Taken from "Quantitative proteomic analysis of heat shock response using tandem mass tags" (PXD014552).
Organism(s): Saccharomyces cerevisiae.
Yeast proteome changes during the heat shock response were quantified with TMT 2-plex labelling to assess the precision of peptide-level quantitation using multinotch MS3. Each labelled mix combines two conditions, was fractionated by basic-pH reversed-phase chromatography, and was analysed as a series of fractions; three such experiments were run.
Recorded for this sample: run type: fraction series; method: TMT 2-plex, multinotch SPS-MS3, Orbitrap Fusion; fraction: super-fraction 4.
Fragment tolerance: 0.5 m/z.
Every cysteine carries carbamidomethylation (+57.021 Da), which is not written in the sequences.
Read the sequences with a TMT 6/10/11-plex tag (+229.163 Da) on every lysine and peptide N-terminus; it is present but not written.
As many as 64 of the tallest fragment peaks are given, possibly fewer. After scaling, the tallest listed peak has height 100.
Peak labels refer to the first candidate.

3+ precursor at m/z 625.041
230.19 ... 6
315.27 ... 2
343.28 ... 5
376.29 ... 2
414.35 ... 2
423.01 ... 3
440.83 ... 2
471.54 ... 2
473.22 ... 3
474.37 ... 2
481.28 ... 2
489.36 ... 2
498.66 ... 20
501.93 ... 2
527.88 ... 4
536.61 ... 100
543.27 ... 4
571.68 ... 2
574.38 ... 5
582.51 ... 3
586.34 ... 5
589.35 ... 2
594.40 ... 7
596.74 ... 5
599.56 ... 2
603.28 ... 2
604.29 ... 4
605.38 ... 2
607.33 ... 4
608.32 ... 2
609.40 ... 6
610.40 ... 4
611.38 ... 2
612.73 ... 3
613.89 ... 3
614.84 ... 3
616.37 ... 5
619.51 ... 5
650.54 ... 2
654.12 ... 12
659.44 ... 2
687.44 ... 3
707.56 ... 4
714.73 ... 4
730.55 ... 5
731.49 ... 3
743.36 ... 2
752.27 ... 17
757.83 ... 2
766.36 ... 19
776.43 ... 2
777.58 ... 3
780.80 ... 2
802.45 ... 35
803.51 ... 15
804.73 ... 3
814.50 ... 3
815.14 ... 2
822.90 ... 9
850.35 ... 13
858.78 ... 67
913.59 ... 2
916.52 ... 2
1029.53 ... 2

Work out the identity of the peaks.
603.28 y3; 536.61 y7^2; 730.55 y10^2; 766.36 y11^2; 343.28 b1; 414.35 b2; 574.38 b3; 687.44 b4; 802.45 b5; 1029.53 b7; 814.50 b10^2; 850.35 b11^2; 315.27 a1; 803.51 b5 isotope

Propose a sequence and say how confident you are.
1. IACLDLNLQKAR	99%

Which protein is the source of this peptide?
T-complex protein 1 subunit alpha (TCP1, P12612), residues 244 to 255.

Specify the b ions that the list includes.
b1, b2, b3, b4, b5, b7, b10 and b11.

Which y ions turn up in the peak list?
y3, y7, y10 and y11.